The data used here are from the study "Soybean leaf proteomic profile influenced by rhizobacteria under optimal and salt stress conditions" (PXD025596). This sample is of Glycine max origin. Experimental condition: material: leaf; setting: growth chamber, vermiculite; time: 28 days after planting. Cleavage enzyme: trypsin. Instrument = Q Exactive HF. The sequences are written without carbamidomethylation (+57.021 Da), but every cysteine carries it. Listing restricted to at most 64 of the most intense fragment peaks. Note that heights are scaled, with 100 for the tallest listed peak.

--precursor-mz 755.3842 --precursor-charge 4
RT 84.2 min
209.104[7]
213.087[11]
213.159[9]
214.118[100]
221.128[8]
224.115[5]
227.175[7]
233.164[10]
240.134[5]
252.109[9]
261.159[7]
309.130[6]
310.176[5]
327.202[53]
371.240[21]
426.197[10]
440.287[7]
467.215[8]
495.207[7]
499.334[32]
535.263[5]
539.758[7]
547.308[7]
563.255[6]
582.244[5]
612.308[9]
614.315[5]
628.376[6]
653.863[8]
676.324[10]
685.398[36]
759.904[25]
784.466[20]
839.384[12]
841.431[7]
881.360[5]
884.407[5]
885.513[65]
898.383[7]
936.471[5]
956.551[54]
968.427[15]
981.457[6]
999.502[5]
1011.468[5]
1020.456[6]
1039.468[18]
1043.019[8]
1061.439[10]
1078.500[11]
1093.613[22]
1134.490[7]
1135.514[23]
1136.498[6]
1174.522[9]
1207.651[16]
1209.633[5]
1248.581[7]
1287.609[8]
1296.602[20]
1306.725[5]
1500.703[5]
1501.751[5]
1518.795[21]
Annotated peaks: 371.240 [y3+], 499.334 [y4+], 628.376 [y5+], 685.398 [y6+], 784.466 [y7+], 885.513 [y8+], 956.551 [y9+], 1093.613 [y10+], 547.308 [y10++], 1207.651 [y11+], 1306.725 [y12+], 653.863 [y12++], 1518.795 [y14+], 759.904 [y14++], 841.431 [y15++], 999.502 [y18++], 1043.019 [y19++], 214.118 [b2+], 327.202 [b3+], 440.287 [b4+], 310.176 [b3-NH3+], 209.104 [internal HA], 213.087 [internal PD], 224.115 [internal NH-CO], 227.175 [internal II], 252.109 [internal NH], 309.130 [internal GNH], 426.197 [internal PDVN], 495.207 [internal WGNH], 563.255 [internal PDVNH]
ID: NVIIWGNHSSTQYPDVNHATVGEKPVR
Chance of being right: 99%
Close rivals: none in contention
Modifications: none
Calculated monoisotopic mass: 3017.5108 Da
Mass error: -1.0 ppm
Matched intensity: 67%
From protein: Malate dehydrogenase (LOC100811402, H2D5S3)
Location: 181-207
Organism: Glycine max
Probable co-eluting peptide: VIGSLAEYTAAEER (2+), giving 213.159 [b2+], 676.324 [y6+], 839.384 [y7+], 968.427 [y8+], 1039.468 [y9+], 1296.602 [y12+]